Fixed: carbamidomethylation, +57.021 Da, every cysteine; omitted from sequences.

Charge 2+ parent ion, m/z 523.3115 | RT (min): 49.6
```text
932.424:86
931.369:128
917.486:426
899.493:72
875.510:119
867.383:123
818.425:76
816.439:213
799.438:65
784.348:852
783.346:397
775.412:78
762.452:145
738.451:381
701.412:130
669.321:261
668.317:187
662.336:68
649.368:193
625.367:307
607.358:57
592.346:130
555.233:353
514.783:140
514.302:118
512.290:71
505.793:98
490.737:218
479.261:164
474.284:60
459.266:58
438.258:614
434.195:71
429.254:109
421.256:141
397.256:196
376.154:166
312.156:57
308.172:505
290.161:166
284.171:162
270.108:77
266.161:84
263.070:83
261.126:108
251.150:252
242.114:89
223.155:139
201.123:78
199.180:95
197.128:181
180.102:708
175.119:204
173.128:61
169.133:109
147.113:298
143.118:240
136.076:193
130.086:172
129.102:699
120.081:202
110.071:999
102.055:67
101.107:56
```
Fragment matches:
* 101.11 = imm K
* 110.07 = imm H
* 129.10 = y1-18
* 130.09 = y1-17
* 143.12 = a2
* 147.11 = y1
* 266.16 = y2-18
* 284.17 = y2
* 290.16 = b3-18
* 308.17 = b3
* 397.26 = y3
* 421.26 = b4
* 429.25 = y7-18^2
* 438.26 = y7^2
* 479.26 = HIID internal
* 514.30 = precursor-18^2
* 607.36 = y5-18
* 625.37 = y5
* 649.37 = b6
* 738.45 = y6
* 762.45 = b7
* 875.51 = y7
Best candidate: GIHIIDLHK - 0.99
Elemental formula: C48H80N14O12 | Monoisotopic mass: 1044.6080 Da | Share of listed intensity explained: 45% | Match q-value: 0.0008 | Precursor neutral mass: 1044.608 Da | Order taken from the database: G1-I2, I5-D6

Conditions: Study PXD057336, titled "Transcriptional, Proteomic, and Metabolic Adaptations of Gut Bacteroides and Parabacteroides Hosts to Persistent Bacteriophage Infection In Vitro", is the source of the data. Peptides were produced with trypsin as the protease. Instrument: Orbitrap Exploris 480; fragmentation: HCD.